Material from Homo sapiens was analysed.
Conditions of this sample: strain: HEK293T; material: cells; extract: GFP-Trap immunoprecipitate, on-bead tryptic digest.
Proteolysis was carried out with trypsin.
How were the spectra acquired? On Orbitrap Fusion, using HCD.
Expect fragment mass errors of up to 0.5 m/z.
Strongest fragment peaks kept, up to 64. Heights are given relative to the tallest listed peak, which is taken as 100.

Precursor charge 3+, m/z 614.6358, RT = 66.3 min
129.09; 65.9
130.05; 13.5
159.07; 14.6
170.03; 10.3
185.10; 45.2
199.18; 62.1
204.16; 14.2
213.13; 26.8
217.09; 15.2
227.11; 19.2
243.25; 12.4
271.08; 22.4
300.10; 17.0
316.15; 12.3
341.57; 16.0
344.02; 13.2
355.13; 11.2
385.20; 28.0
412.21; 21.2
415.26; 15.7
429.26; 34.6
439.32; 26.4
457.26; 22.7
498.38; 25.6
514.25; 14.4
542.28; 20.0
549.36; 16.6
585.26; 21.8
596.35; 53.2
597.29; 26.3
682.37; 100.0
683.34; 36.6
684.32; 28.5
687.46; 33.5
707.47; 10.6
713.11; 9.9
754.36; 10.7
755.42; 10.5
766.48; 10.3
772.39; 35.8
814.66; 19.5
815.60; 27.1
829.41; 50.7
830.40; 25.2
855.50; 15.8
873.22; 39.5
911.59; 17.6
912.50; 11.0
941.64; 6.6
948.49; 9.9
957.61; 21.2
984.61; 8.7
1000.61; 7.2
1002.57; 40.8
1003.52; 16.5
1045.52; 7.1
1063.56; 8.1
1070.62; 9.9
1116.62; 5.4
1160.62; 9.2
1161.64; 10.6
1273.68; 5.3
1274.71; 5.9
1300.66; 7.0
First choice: PDSEITELKFPSINHD
Assignment confidence: 99%
PTMs: none
Formula: C81H124N20O29
Intensity explained: 47%
Cleavages seen: 12 of 15
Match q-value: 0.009
Taxon: Homo sapiens
Measured neutral mass: 1840.886 Da
Cleavage: one end was not made by the enzyme
Order not fixed by the main ion series: T6-E7, S12-I13, H15-D16
Peak labels: a2 (185.10), b2 (213.13), y2 (271.08), b3 (300.10), y3 (385.20), y7^2+ (415.26), b4 (429.26), y4 or b9-H2O^2+ (498.38), a5 (514.25), b5 (542.28), y5 (585.26), y6 (682.37), y6 isotope (683.34), y12^2+ (707.47), b7-H2O (754.36), b7 (772.39), y14^2+ (815.60), y7 (829.41), y7 isotope (830.40), y15^2+ (873.22), y8 (957.61), y9 (1070.62), b10 (1160.62), y11 (1300.66)